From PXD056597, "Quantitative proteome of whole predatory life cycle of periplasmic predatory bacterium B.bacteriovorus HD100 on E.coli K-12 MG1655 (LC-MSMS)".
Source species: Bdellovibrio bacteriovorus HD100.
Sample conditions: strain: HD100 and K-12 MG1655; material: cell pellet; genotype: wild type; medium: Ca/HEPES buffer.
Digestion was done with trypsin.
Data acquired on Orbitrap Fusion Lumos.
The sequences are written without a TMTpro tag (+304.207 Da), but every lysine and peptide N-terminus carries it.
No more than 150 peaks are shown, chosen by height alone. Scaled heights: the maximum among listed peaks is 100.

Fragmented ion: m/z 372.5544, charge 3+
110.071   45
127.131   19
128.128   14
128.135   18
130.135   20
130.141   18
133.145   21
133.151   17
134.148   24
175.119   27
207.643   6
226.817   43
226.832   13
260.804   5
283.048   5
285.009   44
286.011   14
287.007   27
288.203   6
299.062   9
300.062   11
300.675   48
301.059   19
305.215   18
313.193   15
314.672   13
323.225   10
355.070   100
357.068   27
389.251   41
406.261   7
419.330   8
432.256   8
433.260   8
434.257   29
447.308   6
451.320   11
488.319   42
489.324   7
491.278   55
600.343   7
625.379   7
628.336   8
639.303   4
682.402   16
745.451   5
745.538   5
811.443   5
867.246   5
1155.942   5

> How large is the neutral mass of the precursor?
1114.641 Da [(m/z − 1.00728) × 3].

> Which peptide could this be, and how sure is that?
EGHVTLR
ID confidence: very strong
Other contenders: none found

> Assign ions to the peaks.
491.278 [b2], 110.071 [imm. H], 488.319 [y4], 389.251 [y3], 434.257 [b1], 175.119 [y1], 134.148 [tag reporter], 133.145 [tag reporter], 130.135 [tag reporter], 127.131 [tag reporter], 130.141 [tag reporter], 128.135 [tag reporter], 305.215 [whole tag], 133.151 [tag reporter], 682.402 [y6], 313.193 [y5(2+)], 128.128 [tag reporter], 314.672 [b3(2+)], 628.336 [b3], 625.379 [y5], 600.343 [a3], 406.261 [a1], 489.324 [y4 iso1], 288.203 [y2]

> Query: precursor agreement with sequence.
Theoretical m/z = 372.5546, thus error = -0.5 ppm.

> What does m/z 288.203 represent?
The ion observed at m/z 288.203 is y2. It represents the last 2 residues (LR), charge 1+.